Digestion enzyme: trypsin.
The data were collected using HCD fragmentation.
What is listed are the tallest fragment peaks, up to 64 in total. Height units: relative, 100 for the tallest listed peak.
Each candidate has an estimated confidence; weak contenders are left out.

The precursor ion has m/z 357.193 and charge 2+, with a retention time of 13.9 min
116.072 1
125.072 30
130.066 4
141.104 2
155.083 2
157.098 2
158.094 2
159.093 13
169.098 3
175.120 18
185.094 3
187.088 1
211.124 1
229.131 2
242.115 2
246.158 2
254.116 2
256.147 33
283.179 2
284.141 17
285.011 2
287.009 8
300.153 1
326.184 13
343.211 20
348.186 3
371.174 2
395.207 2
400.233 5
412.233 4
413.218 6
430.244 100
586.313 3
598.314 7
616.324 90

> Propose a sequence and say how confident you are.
{"PWSPAR": "99%"}

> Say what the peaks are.
141.104: PA-CO internal
157.098: SP-CO internal
158.094: y1-NH3
159.093: imm W
169.098: PA internal
175.120: y1
185.094: SP internal
229.131: y2-NH3
246.158: y2
256.147: a2
284.141: b2
300.153: y5-NH3²⁺
326.184: y3-NH3
343.211: y3
348.186: prec-H2O²⁺
371.174: b3
412.233: y4-H2O
413.218: y4-NH3
430.244: y4
598.314: y5-H2O
616.324: y5

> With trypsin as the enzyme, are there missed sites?
No missed cleavages.

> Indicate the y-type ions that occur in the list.
y1, y2, y3, y4 and y5.

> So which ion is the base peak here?
m/z 430.244: y4, the last 4 residues (SPAR), charge 1+.

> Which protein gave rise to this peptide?
Putative hydrolase DDAH2 (DDAH2, O95865), residues 91 to 96.